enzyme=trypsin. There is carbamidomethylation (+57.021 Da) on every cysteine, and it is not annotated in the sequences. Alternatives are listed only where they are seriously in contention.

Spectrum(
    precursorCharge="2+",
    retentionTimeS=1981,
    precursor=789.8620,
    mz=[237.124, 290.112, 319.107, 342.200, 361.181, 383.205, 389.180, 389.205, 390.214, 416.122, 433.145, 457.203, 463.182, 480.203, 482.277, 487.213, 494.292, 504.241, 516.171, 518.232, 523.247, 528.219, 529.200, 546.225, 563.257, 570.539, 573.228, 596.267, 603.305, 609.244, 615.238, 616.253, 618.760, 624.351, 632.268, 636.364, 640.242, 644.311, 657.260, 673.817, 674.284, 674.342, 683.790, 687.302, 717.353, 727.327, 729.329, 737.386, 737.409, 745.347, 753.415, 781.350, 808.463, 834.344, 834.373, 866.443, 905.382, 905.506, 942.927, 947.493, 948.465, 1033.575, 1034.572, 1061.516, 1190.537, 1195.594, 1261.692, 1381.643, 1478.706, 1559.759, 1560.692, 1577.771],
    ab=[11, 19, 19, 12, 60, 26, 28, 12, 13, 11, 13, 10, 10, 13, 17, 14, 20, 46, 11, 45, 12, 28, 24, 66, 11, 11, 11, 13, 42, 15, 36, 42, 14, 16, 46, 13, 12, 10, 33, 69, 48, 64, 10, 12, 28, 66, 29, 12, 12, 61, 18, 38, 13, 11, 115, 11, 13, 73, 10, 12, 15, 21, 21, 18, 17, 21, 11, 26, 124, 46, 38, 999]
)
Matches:
1) TMGVENICAVDGNAK (prob. 99%)
Mods: only the fixed ones
Chemical formula: C63H107N19O24S2
Calculated mass: 1577.7178 Da
Error: -5.3 ppm
Cleavages seen: 10 of 14
Observed mass: 1577.709 Da
Order not shown by the fragments: T1-M2, G12-K15
What each peak is: b3 (290.112) | b4 (389.180) | y5-NH3 (487.213) | y5 (504.241) | b5 (518.232) | y6 (603.305) | b6-NH3 (615.238) | b6 (632.268) | y13^2+ (673.817) | y7 (674.342) | a7 (717.353) | b7 (745.347) | p-NH3^2+ (781.350) | y8 (834.373) | b8 (905.382) | y10 (1061.516) | b11 (1190.537)
Likely interfering peptide: TGCNIQPATAAYLAK (2+), giving b3 (319.107) | b4 (433.145) | y4 (494.292) | y6 (636.364) | y9 (905.506)